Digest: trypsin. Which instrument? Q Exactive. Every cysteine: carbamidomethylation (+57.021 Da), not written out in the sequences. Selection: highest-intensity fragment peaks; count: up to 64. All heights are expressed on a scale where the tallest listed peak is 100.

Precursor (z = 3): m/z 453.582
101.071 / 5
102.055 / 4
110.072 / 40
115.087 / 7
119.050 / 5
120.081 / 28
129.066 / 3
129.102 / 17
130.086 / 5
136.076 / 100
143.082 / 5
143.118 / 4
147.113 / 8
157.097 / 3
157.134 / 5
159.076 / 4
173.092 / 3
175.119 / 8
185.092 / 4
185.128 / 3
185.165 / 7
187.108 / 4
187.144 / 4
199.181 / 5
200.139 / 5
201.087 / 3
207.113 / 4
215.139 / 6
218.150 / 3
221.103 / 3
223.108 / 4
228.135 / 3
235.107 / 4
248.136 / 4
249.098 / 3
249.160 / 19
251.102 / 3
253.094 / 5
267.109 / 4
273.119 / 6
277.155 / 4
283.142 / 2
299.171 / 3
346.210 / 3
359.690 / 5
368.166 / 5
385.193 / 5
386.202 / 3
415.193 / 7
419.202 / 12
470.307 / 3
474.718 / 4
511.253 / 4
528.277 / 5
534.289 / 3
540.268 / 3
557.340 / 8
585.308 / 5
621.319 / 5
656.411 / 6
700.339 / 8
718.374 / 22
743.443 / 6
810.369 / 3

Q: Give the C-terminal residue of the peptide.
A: Lysine, symbol K.

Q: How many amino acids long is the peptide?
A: Residues: 15.

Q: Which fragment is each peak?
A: 147.113 y1 | 218.150 y2 | 346.210 y4 | 534.289 y6 | 621.319 y7 | 718.374 y8 | 359.690 y8^2 | 143.082 b2 | 415.193 b5 | 528.277 b6 | 129.102 y1-H2O | 130.086 y1-NH3 | 200.139 y2-H2O | 283.142 b4-H2O | 511.253 b6-NH3 | 115.087 a2

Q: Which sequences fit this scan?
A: AASANIIPSSTGAAK
Probability correct: 0.99
Other candidates: -
Apparently also in the isolation window: YSVSPVVR, charge 2, m/z 453.76; its peaks: 175.119 y1 | 251.102 b2 | 470.307 y4 | 557.340 y5 | 656.411 y6 | 743.443 y7